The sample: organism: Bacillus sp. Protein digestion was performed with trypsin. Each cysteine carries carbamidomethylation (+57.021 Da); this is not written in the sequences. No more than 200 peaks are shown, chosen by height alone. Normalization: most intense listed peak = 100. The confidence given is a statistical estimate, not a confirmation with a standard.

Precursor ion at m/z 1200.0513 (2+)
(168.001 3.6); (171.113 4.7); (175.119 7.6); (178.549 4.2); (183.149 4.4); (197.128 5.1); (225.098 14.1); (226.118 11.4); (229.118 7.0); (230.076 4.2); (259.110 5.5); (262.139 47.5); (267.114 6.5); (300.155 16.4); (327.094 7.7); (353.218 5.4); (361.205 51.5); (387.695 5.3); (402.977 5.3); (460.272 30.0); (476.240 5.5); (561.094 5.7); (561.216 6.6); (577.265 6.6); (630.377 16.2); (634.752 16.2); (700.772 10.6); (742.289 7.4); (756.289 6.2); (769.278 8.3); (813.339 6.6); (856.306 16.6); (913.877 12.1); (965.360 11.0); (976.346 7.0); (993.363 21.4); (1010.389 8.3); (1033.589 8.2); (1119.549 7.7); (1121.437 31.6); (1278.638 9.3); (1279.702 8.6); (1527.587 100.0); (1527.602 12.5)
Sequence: DNDDATHSHQFMQIEGLVVDK
Confidence: 99%
Chemical formula: C101H155N29O37S
Calculated monoisotopic mass: 2398.0859 Da
Error: +0.9 ppm
Neutral mass: 2398.088 Da
Peak identities: 1527.587: b13+, 361.205: y3+, 262.139: y2+, 1121.437: b10+, 460.272: y4+, 993.363: b9+, 856.306: b8+, 300.155: int. IEG, 630.377: y6+, 634.752: b11++, 225.098: int. HS, 913.877: b16++, 769.278: b7+, 327.094: b3-H2O+, 976.346: b9-NH3+, 561.216: b10++, 171.113: int. GL, 230.076: b2+